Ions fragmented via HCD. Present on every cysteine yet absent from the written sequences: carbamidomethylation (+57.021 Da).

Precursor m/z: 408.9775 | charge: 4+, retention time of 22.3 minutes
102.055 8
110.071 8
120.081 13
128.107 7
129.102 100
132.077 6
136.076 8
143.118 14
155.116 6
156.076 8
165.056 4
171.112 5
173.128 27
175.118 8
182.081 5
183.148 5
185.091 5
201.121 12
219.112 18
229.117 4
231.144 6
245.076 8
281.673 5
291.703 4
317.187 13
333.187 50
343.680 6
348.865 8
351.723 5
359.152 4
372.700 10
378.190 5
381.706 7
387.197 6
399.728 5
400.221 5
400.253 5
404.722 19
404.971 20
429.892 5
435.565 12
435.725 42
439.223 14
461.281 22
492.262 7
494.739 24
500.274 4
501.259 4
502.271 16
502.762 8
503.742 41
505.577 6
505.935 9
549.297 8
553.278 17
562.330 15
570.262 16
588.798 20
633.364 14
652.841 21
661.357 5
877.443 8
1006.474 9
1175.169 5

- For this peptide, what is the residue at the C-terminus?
  R (arginine).

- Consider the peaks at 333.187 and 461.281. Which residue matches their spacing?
  The spacing of 128.094 matches lysine (K), whose residue mass is 128.095.

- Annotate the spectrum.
  immonium E: 102.055
int(AV-CO): 143.118
int(AV): 171.112
int(TV-CO): 173.128
y1: 175.118
int(TV): 201.121
int(VE): 229.117
y4^2: 231.144
int(ED): 245.076
y5^2: 281.673
y6^2: 317.187
y3: 333.187
y7-H2O^2: 372.700
y7^2: 381.706
int(TVKA): 400.253
precursor-NH3^4: 404.722
precursor-NH3^4 isotope: 404.971
y12^3: 435.565
y8^2: 439.223
y4: 461.281
b9-NH3^2: 492.262
y9-H2O^2: 494.739
y14^3: 502.271
y9^2: 503.742
y10^2: 553.278
y5: 562.330
y11^2: 588.798
y6: 633.364
y12^2: 652.841
y8: 877.443
y9: 1006.474

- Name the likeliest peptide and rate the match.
  KTVKAVEDEATKGTR
Match confidence: secure, 99%
Alternative assignments: none

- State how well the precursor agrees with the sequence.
  Theoretical m/z 408.9783; mass error -2.1 ppm.

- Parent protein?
  Talin-1 (TLN1, Q9Y490), residues 2130 to 2144.

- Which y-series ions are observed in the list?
  y1, y3, y4, y5, y6, y7, y8, y9, y10, y11, y12 and y14.

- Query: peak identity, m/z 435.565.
  m/z 435.565 corresponds to y12^3, i.e. the last 12 residues (KAVEDEATKGTR), charge 3+.